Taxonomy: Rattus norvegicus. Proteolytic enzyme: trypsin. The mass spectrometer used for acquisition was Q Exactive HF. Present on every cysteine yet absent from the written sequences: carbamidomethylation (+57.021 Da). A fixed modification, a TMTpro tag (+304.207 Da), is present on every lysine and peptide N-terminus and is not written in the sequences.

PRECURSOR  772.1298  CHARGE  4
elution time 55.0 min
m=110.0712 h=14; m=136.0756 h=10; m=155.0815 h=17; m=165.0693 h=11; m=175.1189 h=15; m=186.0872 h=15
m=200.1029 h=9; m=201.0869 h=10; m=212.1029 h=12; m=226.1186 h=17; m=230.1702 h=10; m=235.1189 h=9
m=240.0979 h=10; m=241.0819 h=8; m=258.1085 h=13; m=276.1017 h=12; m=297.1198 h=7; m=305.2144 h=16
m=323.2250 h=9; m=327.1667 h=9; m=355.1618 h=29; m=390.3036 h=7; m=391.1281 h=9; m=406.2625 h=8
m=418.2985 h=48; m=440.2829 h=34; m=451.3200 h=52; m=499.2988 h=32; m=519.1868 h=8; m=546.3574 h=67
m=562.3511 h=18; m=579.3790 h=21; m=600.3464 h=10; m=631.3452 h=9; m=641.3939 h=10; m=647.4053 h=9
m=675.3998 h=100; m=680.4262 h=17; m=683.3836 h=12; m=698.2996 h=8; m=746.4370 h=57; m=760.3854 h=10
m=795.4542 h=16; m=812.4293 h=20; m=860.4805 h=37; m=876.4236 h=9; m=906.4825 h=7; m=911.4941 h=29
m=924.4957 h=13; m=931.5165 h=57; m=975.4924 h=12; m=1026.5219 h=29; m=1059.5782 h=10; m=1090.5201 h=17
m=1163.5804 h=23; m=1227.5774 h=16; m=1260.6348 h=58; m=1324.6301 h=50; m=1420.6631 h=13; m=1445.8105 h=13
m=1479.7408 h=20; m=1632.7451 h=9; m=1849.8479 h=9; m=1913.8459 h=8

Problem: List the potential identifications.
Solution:
* LQEANAQLAEQTCPHDVEM(ox)TPVQR | 99%

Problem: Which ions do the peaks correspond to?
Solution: 175.1189 is y1, 499.2988 is y4, 600.3464 is y5, 876.4236 is y7, 975.4924 is y8, 1090.5201 is y9, 1227.5774 is y10, 1324.6301 is y11, 1913.8459 is y16, 418.2985 is b1, 546.3574 is b2, 675.3998 is b3, 746.4370 is b4, 860.4805 is b5, 931.5165 is b6, 1059.5782 is b7, 683.3836 is y6-64, 812.4293 is y7-64, 911.4941 is y8-64, 1026.5219 is y9-64, 1163.5804 is y10-64, 1260.6348 is y11-64, 1420.6631 is y12-64, 1849.8479 is y16-64, 390.3036 is a1, 647.4053 is a3, 186.0872 is int AN, 200.1029 is int AQ, 201.0869 is int EA, 235.1189 is int PH, 240.0979 is int QE-18, 258.1085 is int QE, 519.1868 is int EQTC, 110.0712 is immonium H, 305.2144 is intact tag

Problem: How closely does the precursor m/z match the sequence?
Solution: Error in ppm: -0.9 (calculated m/z 772.1305).

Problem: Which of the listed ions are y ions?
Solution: y1, y4, y5, y7, y8, y9, y10, y11 and y16.